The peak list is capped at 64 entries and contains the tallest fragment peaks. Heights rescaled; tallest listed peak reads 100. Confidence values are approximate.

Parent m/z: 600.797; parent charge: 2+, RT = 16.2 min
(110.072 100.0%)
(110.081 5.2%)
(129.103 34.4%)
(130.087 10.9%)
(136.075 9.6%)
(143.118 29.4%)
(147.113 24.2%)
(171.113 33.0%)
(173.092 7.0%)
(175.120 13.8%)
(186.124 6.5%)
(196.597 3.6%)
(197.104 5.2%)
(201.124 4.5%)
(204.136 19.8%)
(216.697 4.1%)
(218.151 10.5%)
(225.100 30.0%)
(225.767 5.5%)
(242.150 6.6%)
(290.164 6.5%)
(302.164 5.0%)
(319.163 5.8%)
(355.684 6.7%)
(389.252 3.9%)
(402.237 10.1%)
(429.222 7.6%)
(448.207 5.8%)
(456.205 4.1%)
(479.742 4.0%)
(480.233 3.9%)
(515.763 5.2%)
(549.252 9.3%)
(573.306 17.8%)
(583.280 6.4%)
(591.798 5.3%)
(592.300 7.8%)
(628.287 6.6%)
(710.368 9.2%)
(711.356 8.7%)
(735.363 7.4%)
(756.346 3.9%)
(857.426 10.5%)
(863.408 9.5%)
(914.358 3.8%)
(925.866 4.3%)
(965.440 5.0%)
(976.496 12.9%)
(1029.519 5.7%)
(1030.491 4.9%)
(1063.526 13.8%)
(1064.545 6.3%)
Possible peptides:
* HSLGASVTEDGK - 99%
PTMs: none | Elemental formula: C49H81N15O20 | Calculated mass: 1199.5782 Da | Share of listed intensity explained: 66% | Bond coverage: 9 of 11 | Neutral mass: 1199.579 Da
Assigned peaks: 110.072 = imm. H | 129.103 = y1-H2O | 171.113 = internal LG | 225.100 = b2 | 143.118 = internal LG-CO | 147.113 = y1 | 204.136 = y2 | 1063.526 = y11 | 976.496 = y10 | 130.087 = y1-NH3 | 863.408 = y9 | 549.252 = y5 | 592.300 = parent-H2O++ M+1 | 735.363 = y7 | 242.150 = internal LGA | 186.124 = y2-H2O | 448.207 = y4 | 319.163 = y3 | 591.798 = parent-H2O++ | 197.104 = a2 | 201.124 = internal SL | 479.742 = y10-H2O++ | 480.233 = y10-NH3++

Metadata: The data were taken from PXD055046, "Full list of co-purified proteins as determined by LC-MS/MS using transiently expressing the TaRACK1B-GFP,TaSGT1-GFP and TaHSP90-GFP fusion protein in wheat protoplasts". The sample was prepared from Triticum aestivum. Experimental condition: material: protoplasts; genotype: transient expression of TaSGT1-GFP; treatment: bait TaSGT1-GFP; time: 16 h after transfection; extract: immunoprecipitation eluate. Proteolysis was carried out with trypsin. Fragment ions were generated by HCD.